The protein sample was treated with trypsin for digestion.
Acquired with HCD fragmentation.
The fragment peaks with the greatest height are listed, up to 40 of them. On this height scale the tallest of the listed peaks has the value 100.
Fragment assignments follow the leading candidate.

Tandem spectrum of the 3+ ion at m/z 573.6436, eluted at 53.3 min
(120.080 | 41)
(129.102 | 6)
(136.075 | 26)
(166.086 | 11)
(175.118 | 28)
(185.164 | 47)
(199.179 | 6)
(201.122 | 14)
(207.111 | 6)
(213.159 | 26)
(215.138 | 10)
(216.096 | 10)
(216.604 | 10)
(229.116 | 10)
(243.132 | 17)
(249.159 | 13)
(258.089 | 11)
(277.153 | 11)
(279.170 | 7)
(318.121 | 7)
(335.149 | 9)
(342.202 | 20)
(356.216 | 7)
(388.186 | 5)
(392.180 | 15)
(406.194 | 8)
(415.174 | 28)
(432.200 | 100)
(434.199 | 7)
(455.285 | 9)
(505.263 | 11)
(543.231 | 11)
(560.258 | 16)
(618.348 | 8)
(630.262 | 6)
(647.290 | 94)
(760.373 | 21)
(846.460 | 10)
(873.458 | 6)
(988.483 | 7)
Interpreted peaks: 432.20 is y3; 647.29 is y5; 185.16 is a2; 175.12 is y1; 415.17 is y3-NH3; 213.16 is b2; 136.08 is imm. Y; 760.37 is y6; 342.20 is b3; 243.13 is int(LE); 560.26 is y4; 392.18 is int(YLD); 201.12 is int(LS); 249.16 is int(LY-CO); 258.09 is int(PC[+57.0215]); 277.15 is int(LY); 543.23 is y4-NH3; 505.26 is int(LYLD); 216.60 is y3++; 216.10 is int(SQ); 229.12 is int(LD); 215.14 is int(LE-CO); 846.46 is b7; 455.29 is b4; 335.15 is y2; 618.35 is b5; 406.19 is int(ELY); 318.12 is y2-NH3; 356.22 is int(LEL); 988.48 is y8; 630.26 is y5-NH3; 873.46 is y7; 388.19 is int(ELY-H2O)
Proposed sequence: VLELYLDLLSQPC[+57.0215]R - confident
Chemical formula: C77H127N19O23S
Theoretical neutral mass: 1717.9073 Da
Precursor mass error: +1.0 ppm
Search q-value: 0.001
Stretches of unproven order: V1-L2